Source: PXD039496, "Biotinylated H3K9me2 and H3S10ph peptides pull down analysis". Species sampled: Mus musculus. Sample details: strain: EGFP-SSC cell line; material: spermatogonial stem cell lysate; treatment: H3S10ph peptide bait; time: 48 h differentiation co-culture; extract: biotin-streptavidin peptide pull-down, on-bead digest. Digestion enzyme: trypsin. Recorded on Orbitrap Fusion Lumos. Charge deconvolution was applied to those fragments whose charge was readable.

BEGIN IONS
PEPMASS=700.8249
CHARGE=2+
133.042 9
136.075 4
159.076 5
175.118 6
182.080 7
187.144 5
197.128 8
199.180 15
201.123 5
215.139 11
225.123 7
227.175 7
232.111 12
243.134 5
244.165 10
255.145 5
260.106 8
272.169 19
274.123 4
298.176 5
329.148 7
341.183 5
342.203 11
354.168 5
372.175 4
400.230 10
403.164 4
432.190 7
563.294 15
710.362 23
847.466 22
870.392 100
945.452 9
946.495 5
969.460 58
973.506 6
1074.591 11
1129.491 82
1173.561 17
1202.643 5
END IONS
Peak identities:
175.12: y1+ +R
272.17: y2+ +P
400.23: y3+ +Q
563.29: y4+ +Y
710.36: y5+ +F
870.39: y6+ +C(+57.02)
969.46: y7+ +V
159.08: b2+ +TG
432.19: b4+ +IC(+57.02)
255.15: y2-NH3+
244.17: a3+
232.11: internal C(+57.02)V-CO
260.11: internal C(+57.02)V
274.12: internal IC(+57.02)
133.04: imm. C(cam)
136.08: imm. Y
Putative IDs:
1) TGIC(+57.02)VC(+57.02)FYQPR | 0.99
Modified residues: carbamidomethylation on C4 and carbamidomethylation on C6
Formula: C61H93N17O17S2
Theoretical neutral mass: 1399.6377 Da
Mass error: -1.7 ppm
Intensity explained: 53%
Backbone bonds with an ion: 8 of 10
Precursor neutral mass: 1399.635 Da